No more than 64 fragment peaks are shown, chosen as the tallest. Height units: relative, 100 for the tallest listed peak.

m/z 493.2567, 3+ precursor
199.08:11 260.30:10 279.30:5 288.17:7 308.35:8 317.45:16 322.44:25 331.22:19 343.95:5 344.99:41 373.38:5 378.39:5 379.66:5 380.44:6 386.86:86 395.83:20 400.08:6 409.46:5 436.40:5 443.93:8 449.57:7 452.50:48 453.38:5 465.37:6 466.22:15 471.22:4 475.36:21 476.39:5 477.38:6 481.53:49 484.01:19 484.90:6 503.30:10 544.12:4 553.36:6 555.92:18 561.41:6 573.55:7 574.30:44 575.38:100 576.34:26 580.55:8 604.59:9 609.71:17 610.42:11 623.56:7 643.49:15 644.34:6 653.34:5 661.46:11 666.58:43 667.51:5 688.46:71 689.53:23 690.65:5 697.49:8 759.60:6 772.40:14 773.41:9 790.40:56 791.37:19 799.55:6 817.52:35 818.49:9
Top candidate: M[Oxidation]QLNASEISDLIK
Confidence: confident
Also possible: n/a
Mods: oxidation on M1; Chemical formula: C62H108N16O23S; Precursor mass error: -0.8 ppm; Matched intensity: 66%; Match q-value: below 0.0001; Order not fixed by the main ion series: M1-N4, S9-D10
Peaks accounted for:
y2: 260.30
b6^2: 331.22
y6^2: 344.99
y3: 373.38
b7-18^2: 386.86
b7^2: 395.83
y7^2: 409.46
b8^2: 452.50
b4: 503.30
b10^2: 553.36
b5: 574.30
y5: 575.38
y5 13C: 576.34
b11^2: 609.71
b6: 661.46
b12^2: 666.58
y6: 688.46
y6 13C: 689.53
b7-18: 772.40
b7-18 13C: 773.41
b7: 790.40
b7 13C: 791.37
y7: 817.52
y7 13C: 818.49

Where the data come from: The study covers Bathymodiolus thermophilus and Bathymodiolus azoricus. Experimental condition: material: gill tissue. The proteins had been digested by trypsin. Fragment m/z values are accurate only to about 0.5.